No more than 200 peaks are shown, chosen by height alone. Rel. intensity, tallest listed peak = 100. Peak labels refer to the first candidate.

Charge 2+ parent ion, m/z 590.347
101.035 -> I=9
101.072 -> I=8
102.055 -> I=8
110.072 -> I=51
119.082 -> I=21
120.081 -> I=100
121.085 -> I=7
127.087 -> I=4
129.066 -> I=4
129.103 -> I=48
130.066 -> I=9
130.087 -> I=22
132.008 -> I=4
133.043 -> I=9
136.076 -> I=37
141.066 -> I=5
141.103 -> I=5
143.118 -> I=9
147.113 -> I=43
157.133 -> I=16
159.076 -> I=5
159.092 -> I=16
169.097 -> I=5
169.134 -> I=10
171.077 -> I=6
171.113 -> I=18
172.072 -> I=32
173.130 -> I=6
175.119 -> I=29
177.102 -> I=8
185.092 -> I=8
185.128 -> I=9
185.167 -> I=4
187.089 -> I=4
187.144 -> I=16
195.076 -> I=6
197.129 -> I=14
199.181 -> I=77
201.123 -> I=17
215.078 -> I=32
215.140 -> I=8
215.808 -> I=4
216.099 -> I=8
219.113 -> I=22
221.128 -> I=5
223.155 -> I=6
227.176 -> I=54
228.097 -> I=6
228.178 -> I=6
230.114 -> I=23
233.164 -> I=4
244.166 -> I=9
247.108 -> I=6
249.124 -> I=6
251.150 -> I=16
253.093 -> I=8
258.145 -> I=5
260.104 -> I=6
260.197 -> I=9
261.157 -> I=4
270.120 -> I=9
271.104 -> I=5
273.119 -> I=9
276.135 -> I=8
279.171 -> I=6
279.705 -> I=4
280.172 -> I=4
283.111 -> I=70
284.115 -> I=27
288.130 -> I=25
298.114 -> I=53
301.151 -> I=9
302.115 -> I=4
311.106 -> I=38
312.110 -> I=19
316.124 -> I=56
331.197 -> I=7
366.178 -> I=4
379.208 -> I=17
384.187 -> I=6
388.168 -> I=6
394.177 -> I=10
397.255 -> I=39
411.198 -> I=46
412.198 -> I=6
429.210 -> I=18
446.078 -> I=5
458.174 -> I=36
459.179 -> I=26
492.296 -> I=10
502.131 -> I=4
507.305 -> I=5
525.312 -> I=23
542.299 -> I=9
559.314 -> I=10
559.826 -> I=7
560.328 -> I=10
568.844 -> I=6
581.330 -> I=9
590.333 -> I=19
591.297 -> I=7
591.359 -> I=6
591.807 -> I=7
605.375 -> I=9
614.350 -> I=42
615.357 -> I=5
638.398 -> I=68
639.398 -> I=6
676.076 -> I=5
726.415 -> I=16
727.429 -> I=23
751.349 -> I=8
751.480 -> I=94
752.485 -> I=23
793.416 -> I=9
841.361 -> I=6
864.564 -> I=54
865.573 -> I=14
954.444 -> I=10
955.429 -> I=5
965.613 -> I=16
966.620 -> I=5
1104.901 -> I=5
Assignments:
147.113  y1
260.197  y2
397.255  y3
525.312  y4
638.398  y5
751.480  y6
864.564  y7
965.613  y8
101.035  b1
215.078  b2
316.124  b3
429.210  b4
542.299  b5
129.103  y1-H2O
130.087  y1-NH3
507.305  y4-H2O
298.114  b3-H2O
411.198  b4-H2O
288.130  a3
379.208  internal LQH
101.072  imm. Q
110.072  imm. H
412.198  b4-H2O M+1
639.398  y5 M+1
752.485  y6 M+1
865.573  y7 M+1
966.620  y8 M+1
Leading candidate: (+43.01)-GNTLLLQHLK
ID confidence: 0.99
Chemical formula: C52H90N16O15 | Calculated monoisotopic mass: 1178.6772 Da | Share of listed intensity explained: 38% | Source protein: Ubiquitin-conjugating enzyme E2 Q1 (UBE2Q1, Q7Z7E8) | Organism: Homo sapiens | Measured neutral mass: 1178.679 Da | Residues whose order the peaks leave open: none

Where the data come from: Organism of origin: Homo sapiens. Conditions of this sample: material: cell line; strain: TOV112DR. Enzyme: trypsin. Tandem mass spectra were obtained by HCD.